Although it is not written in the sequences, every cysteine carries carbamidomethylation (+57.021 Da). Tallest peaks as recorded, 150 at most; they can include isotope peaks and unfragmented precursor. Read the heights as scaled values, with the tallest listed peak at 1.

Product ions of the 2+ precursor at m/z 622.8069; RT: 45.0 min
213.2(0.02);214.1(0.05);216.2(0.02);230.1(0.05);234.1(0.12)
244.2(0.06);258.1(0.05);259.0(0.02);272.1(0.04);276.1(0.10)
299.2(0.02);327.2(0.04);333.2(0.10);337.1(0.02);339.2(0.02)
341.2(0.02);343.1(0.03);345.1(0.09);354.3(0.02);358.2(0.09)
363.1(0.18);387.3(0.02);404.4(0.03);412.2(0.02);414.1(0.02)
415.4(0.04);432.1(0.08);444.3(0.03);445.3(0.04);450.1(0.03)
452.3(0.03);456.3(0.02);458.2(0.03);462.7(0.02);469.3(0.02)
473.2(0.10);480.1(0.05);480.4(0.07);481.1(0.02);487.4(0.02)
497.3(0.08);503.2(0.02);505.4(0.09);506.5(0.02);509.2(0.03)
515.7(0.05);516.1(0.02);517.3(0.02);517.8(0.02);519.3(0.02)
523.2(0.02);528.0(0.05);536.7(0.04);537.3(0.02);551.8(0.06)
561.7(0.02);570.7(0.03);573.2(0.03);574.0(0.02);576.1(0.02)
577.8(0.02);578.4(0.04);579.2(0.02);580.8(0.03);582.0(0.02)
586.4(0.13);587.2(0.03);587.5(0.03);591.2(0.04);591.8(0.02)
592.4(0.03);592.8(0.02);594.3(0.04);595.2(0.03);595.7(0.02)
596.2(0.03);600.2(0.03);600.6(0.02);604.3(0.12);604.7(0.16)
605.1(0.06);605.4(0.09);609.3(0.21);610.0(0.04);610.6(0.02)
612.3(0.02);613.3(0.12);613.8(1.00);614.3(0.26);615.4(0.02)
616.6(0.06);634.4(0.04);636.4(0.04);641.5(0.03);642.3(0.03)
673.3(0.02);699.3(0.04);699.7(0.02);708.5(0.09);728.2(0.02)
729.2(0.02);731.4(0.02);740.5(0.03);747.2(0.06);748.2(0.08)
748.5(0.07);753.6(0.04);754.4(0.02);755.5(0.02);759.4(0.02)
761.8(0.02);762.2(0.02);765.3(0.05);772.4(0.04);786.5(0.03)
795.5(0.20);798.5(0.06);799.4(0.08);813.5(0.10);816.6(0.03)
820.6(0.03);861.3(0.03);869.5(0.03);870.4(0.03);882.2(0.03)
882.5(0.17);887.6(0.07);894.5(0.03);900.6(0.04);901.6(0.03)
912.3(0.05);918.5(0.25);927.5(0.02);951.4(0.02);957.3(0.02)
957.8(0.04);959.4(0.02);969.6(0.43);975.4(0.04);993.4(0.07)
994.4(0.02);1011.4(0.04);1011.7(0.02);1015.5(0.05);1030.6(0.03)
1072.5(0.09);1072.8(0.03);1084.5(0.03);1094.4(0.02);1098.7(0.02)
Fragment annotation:
244.2  y2+
327.2  b4-H2O+
345.1  b4+
358.2  y3+
432.1  b5+
473.2  y4+
586.4  y5+
613.8  precursor-H2O++
772.4  b8+
795.5  y7-H2O+
813.5  y7+
870.4  b9-NH3+
882.5  y8-H2O+
900.6  y8+
901.6  y8+ 13C
1072.5  y10+
Suggested sequence: ATDGSNLLDNPK
Match probability: 0.99
Modified residues: none; Chemical formula: C51H85N15O21; Theoretical neutral mass: 1243.6044 Da; Precursor error: -4.2 ppm; Protein match: SSD domain-containing protein (AB1Y20_013164, A0AB34IKP4); Position in protein: 621-632; Species: Prymnesium parvum; Neutral mass: 1243.599 Da

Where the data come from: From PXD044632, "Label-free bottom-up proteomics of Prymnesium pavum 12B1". Sample origin: Prymnesium parvum. The sample: strain: 12B1; material: lyophilized cell pellet; extract: tryptic peptides (urea/SDS lysate). Enzymatic digestion was performed using trypsin. Fragmentation by CID; spectra measured on Orbitrap Fusion. Fragment m/z values are accurate only to about 0.5.